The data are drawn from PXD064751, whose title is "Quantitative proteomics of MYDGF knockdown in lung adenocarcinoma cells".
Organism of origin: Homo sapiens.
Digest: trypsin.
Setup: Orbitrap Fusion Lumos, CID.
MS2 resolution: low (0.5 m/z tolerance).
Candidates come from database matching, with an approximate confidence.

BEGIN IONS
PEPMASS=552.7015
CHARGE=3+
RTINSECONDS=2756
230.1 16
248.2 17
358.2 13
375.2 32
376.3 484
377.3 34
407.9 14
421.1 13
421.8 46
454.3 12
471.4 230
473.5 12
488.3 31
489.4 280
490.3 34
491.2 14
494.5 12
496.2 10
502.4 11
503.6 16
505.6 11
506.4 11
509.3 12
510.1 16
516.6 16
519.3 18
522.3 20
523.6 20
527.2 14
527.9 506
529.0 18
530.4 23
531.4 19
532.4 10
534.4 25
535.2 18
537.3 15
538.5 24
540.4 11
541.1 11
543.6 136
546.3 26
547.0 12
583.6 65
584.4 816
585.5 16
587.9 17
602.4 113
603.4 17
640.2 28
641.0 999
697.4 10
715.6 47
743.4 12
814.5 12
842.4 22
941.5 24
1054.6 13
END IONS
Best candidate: [+229.1629]-TNLANVVLLLK[+229.1629] - probable, 90%
Measured neutral mass: 1655.083 Da | Stretches of unproven order: T1-V6
Explained peaks: y1+ 376.3; y1+ 13C 377.3; b6++ 421.8; y2-H2O+ or b7++ 471.4; y2+ 489.4; y2+ 13C 490.3; b8++ 527.9; a3+ 530.4; b9++ or y3-H2O+ 584.4; y3+ 602.4; y3+ 13C 603.4; b10++ 641.0; y4+ 715.6; b6+ 842.4; b7+ 941.5